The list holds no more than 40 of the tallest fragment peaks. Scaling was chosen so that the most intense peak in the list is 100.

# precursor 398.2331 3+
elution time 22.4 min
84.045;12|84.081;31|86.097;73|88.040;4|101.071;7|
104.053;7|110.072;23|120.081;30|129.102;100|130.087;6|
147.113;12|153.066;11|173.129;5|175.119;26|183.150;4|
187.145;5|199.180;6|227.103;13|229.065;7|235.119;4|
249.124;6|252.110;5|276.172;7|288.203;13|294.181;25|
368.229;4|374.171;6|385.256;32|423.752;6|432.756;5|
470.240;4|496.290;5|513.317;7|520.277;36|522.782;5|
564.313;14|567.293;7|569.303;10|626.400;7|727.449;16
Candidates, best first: {"LTNHTLQPIR": 0.99}
Chemical formula: C52H89N17O15
Monoisotopic mass: 1191.6724 Da
Mass error: +4.2 ppm
Share of listed intensity explained: 41%
Bond coverage: 7 of 9
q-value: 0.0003
Observed mass: 1191.677 Da
Residues whose order the peaks leave open: L1-N3
Matched peaks:
* 175.119 = y1
* 288.203 = y2
* 385.256 = y3
* 513.317 = y4
* 626.400 = y5
* 727.449 = y6
* 432.756 = y7++
* 567.293 = b5
* 368.229 = y3-NH3
* 496.290 = y4-NH3
* 423.752 = y7-H2O++
* 187.145 = a2
* 84.045 = imm(Q-NH3)
* 86.097 = imm(L/I)
* 101.071 = imm(Q)
* 110.072 = imm(H)

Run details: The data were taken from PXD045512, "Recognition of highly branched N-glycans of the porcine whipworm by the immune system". Origin (species): Trichuris suis. Protein digestion was performed with trypsin. Measurements were performed with Q Exactive as the instrument.